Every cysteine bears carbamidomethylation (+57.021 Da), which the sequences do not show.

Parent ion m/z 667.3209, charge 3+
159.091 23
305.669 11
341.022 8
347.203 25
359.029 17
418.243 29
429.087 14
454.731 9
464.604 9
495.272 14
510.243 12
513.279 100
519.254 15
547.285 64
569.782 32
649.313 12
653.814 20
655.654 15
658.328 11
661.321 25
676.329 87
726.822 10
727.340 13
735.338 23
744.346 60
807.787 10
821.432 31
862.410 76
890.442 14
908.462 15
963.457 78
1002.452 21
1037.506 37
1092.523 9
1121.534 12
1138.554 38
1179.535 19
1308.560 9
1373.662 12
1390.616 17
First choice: RTGPTPPNSETWEEATAR (almost certain)
Modifications: none | Formula: C84H130N26O31 | Mass error: +0.7 ppm | Intensity explained: 84% | Bond coverage: 10 of 17 | Source protein: Alpha-ribazole phosphatase (cobC, A0A0D8FUD8) | Protein positions: 115-132 | Species: Ferrimicrobium acidiphilum | Neutral mass: 1998.941 Da | Specificity: one end was not made by the enzyme | Residues the ladder does not order: R1-T5, P7-N8, T16-R18
Fragment assignments:
| m/z | ion |
|---|---|
| 513.279 | b5 |
| 676.329 | y6 |
| 963.457 | y8 |
| 862.410 | y7 |
| 547.285 | y5 |
| 744.346 | y13^2 |
| 1138.554 | b11 |
| 1037.506 | b10 |
| 569.782 | b11^2 |
| 821.432 | b8 |
| 418.243 | y4 |
| 661.321 | precursor-H2O^3 |
| 347.203 | y3 |
| 159.091 | W immonium |
| 735.338 | y13-H2O^2 |
| 653.814 | b12-H2O^2 |
| 1179.535 | y10 |
| 1390.616 | y12 |
| 519.254 | b10^2 |
| 908.462 | b9 |
| 890.442 | b9-H2O |
| 495.272 | b5-H2O |
| 727.340 | b13^2 |
| 1121.534 | b11-NH3 |
| 305.669 | b6^2 |
| 454.731 | b9^2 |

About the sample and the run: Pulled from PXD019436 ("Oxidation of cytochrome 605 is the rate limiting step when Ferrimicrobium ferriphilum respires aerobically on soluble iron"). Sample source (organism): Ferrimicrobium acidiphilum DSM 19497. Conditions of this sample: strain: DSM 19497; material: cells. Enzyme used for proteolysis: trypsin. Mass spectrometer: Orbitrap Fusion. Fragmentation method: HCD.